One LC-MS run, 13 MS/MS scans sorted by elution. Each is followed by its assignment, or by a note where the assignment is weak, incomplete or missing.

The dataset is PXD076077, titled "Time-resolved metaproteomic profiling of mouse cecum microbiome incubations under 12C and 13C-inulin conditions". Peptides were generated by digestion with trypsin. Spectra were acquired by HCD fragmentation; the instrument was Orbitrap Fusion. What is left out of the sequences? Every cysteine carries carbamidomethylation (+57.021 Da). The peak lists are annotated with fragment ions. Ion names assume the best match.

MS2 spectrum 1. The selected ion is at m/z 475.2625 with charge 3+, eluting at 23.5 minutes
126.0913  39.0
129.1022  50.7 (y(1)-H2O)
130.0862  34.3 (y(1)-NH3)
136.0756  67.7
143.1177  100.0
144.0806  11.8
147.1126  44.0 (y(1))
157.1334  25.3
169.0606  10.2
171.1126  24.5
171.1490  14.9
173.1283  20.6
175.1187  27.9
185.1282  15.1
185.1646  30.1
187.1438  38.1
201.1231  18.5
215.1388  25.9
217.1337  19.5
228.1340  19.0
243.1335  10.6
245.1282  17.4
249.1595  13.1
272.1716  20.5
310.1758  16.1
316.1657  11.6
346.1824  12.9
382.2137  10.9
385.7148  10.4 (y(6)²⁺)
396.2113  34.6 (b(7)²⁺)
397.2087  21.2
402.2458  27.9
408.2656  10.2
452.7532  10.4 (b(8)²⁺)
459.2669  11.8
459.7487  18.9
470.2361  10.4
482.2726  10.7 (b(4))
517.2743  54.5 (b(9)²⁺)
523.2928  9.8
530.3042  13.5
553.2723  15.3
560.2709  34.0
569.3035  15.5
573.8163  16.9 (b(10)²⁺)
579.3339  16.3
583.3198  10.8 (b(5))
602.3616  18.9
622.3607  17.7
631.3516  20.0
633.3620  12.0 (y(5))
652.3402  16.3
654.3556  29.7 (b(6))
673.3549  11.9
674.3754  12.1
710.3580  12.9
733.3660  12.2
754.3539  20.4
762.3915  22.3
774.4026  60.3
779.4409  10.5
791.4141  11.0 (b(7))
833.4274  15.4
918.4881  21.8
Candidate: VRPD[Methyl]TAHIELMK [low] or VR[Methyl]PDTAHIELMK [very low]
These differ only in where the modification sits.

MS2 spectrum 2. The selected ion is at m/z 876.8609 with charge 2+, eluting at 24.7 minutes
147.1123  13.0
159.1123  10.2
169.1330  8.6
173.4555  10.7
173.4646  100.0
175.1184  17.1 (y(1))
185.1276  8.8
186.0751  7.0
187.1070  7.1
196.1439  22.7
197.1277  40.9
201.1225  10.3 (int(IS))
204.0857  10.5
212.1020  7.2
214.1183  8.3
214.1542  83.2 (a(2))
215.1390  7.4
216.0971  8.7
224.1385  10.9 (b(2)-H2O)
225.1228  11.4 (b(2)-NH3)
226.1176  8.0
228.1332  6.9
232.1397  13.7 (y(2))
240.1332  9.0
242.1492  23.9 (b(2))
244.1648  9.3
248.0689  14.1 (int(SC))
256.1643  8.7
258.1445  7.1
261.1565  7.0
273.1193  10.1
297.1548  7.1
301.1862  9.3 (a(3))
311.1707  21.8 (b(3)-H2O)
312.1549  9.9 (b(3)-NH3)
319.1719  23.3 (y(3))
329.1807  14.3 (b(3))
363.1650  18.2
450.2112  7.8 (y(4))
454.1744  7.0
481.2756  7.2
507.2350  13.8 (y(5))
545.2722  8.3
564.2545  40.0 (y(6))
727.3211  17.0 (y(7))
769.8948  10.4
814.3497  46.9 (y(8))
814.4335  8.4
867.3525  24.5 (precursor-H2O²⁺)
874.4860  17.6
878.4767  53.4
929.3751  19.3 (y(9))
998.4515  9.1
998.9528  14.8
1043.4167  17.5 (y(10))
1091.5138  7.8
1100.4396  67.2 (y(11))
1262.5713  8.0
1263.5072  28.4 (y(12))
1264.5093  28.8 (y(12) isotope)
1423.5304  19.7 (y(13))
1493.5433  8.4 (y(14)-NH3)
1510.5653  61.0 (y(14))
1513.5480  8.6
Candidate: QISCYGNDSYGGMSGR selected as M+1 [very high]
Mods: only the fixed ones | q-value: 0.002

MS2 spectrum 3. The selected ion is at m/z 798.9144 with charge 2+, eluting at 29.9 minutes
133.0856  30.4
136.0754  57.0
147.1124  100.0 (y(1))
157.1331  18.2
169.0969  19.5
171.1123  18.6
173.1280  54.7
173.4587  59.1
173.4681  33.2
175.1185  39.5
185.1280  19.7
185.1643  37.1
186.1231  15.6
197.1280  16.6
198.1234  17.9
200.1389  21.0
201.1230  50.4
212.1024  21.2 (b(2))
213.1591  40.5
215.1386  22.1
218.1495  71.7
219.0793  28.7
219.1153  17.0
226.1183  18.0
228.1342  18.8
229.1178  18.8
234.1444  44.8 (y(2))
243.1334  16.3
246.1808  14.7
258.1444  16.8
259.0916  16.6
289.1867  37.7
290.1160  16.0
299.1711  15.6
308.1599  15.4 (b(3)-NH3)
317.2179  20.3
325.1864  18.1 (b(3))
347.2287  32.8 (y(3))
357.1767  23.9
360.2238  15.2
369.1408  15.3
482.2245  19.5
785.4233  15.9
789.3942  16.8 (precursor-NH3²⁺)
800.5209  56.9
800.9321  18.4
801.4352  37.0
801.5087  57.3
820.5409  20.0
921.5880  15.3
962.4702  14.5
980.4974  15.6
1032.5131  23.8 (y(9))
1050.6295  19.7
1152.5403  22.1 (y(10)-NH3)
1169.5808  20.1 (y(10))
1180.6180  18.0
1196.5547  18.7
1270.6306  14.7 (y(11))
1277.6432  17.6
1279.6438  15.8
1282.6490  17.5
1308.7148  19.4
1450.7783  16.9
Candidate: NPLTHVDENVELSK selected as M+2 [very high]
Mods: none

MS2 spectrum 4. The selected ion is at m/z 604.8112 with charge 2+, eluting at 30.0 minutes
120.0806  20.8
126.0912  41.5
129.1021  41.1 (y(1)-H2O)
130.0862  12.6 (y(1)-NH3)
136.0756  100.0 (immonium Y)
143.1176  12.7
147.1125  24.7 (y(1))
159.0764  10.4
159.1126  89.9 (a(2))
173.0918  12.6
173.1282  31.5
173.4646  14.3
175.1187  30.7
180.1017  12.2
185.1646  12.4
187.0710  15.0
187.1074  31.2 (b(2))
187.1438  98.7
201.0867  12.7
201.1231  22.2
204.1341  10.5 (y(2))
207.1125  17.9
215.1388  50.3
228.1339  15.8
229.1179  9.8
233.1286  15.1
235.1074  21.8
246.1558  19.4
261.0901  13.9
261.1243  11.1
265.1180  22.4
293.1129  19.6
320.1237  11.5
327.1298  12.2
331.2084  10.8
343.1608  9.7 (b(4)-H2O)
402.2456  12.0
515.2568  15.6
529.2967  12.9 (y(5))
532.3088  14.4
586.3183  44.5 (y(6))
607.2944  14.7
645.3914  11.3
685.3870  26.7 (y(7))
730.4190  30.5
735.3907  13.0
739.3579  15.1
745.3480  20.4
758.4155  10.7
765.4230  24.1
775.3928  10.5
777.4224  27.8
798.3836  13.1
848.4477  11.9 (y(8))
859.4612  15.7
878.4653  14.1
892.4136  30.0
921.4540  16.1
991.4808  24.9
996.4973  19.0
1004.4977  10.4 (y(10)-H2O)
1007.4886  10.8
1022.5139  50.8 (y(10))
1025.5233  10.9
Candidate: SVSSYVGPLDGK [very high]
Mods: none | Precursor mass error: -0.5 ppm | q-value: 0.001

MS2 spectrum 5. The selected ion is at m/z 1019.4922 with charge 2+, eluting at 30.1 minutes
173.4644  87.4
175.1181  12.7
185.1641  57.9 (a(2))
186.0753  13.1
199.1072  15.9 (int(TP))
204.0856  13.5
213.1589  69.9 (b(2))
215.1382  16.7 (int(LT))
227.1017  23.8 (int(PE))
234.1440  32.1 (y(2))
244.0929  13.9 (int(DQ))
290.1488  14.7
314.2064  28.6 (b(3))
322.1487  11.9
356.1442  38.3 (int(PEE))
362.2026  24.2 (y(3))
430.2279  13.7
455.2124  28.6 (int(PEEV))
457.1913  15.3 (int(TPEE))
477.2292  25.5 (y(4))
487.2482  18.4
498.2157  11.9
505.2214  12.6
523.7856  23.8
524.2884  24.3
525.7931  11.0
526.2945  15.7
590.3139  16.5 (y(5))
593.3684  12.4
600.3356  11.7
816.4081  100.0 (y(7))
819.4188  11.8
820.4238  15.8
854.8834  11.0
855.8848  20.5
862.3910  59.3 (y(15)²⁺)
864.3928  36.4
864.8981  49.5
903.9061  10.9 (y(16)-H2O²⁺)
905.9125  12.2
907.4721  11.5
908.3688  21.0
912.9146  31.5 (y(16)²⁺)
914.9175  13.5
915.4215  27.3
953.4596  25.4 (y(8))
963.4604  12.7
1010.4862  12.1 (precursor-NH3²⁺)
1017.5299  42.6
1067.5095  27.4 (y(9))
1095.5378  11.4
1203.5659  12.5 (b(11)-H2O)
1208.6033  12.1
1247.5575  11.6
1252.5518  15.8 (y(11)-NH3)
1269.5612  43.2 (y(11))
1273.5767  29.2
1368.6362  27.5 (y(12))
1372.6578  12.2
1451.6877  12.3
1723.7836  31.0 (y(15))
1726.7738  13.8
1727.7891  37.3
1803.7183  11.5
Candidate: VLTPEEVSDNHPEIDQSK selected as M+1 [very high]
Mods: none | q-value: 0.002

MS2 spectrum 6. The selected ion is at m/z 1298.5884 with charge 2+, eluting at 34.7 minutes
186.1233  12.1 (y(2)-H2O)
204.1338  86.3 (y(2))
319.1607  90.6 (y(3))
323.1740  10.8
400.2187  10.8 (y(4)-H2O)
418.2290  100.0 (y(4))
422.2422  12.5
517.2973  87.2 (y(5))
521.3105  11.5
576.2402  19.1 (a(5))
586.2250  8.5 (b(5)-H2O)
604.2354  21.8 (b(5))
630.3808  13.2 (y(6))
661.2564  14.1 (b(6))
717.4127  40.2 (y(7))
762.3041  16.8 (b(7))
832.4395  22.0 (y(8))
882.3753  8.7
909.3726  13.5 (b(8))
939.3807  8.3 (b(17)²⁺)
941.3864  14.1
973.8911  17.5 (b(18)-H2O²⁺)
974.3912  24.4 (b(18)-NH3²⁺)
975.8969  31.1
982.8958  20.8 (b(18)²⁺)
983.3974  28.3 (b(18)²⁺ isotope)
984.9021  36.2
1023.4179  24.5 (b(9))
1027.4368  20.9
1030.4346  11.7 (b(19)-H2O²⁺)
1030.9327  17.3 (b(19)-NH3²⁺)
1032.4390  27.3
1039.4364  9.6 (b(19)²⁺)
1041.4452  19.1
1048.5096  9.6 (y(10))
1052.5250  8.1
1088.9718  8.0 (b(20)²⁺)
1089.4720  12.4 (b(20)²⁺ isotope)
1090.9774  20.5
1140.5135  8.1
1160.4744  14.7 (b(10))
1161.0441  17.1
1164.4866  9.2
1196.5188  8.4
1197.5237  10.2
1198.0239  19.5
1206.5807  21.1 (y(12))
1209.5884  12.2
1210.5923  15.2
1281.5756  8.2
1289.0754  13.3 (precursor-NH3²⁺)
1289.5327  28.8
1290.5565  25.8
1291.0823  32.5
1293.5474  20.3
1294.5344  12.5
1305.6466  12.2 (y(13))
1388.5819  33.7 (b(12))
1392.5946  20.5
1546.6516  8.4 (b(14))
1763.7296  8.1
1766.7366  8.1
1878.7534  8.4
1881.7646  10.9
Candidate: YDSTHGTFNHEVSATDDSIVVDGK selected as M+2 [very high]
Mods: none | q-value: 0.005

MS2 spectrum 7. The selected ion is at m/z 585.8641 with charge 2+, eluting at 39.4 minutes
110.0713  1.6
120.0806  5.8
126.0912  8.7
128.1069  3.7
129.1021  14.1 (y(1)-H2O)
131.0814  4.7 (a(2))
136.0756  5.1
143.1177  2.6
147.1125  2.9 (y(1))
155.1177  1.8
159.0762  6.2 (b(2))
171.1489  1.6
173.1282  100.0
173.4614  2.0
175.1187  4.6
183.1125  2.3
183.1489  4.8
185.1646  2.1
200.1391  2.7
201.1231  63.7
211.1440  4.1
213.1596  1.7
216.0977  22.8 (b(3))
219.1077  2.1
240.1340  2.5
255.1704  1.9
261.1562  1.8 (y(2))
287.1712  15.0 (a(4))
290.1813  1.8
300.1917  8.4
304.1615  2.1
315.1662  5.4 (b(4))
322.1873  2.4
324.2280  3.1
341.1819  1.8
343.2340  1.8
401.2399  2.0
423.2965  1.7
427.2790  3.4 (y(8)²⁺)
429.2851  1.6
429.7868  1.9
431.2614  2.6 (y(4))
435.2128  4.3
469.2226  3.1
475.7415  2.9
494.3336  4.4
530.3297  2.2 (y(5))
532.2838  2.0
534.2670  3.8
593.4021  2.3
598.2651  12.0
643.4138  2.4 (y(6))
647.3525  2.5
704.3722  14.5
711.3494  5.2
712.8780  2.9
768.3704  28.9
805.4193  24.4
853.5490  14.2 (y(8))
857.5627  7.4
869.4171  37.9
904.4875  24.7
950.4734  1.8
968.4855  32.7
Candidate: SAGVPIIVAVNK selected as M+3 [high]
Mods: none | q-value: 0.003

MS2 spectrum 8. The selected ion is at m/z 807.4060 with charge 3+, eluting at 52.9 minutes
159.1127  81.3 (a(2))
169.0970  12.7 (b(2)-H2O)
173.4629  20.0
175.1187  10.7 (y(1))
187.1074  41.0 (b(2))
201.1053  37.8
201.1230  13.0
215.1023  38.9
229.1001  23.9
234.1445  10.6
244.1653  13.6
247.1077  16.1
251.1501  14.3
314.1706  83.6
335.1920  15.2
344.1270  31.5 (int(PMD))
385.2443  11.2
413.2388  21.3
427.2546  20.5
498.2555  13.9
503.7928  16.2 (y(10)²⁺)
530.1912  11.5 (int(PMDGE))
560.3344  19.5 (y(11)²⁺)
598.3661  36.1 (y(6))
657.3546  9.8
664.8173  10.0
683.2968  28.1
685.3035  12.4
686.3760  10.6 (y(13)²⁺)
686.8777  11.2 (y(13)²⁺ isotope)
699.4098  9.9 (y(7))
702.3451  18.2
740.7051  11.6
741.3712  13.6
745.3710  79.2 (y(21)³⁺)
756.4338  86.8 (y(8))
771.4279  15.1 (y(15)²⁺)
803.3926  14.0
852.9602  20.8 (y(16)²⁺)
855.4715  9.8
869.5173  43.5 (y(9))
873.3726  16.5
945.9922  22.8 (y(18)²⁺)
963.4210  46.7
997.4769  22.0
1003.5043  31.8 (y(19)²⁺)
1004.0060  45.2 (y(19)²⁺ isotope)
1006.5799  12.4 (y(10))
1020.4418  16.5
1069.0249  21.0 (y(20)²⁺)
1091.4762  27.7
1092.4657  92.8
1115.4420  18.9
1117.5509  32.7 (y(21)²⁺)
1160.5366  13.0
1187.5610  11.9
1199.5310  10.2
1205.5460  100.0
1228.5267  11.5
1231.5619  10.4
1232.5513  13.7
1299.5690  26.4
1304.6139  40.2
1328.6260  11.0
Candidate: SVPMDGEYGLHDIHIGTPAVVGR [low] or SVPMDGEYGLHDLHIGTPAVVGR [low]
Mass alone cannot separate the I and L versions.

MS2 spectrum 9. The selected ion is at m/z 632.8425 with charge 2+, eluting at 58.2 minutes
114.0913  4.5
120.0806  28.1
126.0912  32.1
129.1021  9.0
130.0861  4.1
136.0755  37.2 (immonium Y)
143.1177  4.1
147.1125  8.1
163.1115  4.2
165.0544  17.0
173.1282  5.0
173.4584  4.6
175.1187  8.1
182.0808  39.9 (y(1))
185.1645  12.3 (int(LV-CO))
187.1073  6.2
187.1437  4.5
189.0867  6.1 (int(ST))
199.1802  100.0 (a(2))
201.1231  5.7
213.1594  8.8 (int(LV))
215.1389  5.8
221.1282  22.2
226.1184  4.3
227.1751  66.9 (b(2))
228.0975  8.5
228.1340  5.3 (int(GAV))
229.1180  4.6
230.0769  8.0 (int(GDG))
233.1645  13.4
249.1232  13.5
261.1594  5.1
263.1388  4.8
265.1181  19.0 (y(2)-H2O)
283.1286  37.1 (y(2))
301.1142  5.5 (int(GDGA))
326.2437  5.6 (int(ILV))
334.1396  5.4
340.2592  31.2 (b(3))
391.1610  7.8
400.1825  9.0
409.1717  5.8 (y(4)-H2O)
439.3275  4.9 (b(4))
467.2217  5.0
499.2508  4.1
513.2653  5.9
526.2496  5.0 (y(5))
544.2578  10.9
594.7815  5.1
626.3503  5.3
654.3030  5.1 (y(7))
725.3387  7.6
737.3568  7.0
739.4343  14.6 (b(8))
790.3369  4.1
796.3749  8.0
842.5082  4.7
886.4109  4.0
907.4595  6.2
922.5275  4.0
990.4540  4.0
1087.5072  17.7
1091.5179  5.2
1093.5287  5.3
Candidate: IILVGDGAVGSTY [very high]
Mods: none | Precursor mass error: -0.5 ppm | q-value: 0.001

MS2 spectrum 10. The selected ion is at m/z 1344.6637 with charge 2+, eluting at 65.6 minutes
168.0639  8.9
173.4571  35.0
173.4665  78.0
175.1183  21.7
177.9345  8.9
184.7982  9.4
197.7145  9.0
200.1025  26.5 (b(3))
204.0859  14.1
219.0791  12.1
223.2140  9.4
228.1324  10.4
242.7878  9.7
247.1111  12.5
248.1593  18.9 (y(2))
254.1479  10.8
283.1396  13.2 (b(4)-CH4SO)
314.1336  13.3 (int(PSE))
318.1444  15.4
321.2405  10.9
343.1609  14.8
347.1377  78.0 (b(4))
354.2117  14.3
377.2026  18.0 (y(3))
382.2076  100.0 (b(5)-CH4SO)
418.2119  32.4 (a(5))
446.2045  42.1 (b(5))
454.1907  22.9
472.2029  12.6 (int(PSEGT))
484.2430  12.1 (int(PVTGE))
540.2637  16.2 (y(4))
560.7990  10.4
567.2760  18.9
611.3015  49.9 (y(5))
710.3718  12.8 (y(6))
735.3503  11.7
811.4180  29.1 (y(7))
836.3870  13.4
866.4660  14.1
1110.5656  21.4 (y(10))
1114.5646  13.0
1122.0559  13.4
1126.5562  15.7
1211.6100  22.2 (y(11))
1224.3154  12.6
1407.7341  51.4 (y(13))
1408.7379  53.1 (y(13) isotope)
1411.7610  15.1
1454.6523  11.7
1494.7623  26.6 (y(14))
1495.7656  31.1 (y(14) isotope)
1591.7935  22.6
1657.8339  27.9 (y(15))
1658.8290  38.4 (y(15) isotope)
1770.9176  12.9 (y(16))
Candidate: GAAM[Oxidation]VPSEGTIYSPVTGEITVAYETK selected as M+1 [very high]
Mods: oxidation on M4 | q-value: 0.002

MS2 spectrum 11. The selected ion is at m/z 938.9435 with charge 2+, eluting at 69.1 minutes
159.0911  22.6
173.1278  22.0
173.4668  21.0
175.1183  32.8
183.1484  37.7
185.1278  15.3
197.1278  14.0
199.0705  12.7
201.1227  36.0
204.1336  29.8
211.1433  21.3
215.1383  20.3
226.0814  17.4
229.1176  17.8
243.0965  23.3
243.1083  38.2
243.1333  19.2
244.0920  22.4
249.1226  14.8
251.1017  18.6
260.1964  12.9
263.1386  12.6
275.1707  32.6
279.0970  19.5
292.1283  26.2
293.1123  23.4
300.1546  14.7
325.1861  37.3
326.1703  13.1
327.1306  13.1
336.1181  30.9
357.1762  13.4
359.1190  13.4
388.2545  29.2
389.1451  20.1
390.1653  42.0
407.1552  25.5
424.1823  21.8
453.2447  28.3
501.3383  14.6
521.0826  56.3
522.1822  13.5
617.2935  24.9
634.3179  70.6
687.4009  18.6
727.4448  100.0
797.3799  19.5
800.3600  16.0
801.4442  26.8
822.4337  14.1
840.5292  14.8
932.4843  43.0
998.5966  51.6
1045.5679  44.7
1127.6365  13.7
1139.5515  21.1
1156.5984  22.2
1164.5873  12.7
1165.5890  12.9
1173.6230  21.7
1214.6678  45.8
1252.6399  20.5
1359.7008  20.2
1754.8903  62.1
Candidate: unknown

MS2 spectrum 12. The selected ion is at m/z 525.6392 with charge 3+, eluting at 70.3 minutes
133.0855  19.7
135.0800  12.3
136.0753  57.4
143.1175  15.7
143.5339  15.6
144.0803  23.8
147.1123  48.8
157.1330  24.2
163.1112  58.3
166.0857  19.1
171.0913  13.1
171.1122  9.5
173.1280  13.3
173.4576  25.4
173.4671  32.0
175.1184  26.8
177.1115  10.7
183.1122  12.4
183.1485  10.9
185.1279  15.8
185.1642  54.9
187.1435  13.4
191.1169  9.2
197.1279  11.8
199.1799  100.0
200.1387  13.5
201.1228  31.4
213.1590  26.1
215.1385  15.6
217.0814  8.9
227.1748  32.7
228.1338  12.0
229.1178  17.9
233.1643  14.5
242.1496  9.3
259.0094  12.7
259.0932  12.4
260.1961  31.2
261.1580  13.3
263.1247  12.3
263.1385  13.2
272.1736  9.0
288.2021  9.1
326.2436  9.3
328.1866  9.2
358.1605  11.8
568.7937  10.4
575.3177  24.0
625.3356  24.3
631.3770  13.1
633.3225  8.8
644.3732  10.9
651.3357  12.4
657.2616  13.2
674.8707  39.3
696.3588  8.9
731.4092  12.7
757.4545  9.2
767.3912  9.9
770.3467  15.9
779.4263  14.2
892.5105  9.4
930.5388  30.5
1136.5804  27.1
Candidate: unidentified

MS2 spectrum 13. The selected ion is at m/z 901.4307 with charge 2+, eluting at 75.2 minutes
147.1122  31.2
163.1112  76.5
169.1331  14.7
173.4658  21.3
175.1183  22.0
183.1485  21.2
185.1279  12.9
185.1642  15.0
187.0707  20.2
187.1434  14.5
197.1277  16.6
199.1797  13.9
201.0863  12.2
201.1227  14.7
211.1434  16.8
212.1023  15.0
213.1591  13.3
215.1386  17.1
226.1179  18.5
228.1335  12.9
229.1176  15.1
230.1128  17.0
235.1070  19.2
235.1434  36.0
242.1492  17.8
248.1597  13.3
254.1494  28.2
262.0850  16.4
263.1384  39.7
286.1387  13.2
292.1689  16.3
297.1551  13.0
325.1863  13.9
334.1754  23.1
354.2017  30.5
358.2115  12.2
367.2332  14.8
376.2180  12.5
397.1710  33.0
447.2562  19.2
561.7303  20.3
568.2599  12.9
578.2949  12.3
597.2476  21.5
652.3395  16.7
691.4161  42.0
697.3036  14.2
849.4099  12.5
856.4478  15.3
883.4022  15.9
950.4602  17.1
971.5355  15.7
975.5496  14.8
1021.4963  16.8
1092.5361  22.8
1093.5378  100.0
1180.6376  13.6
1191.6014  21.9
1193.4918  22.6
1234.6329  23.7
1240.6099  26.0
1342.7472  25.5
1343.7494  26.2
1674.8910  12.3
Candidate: no reliable match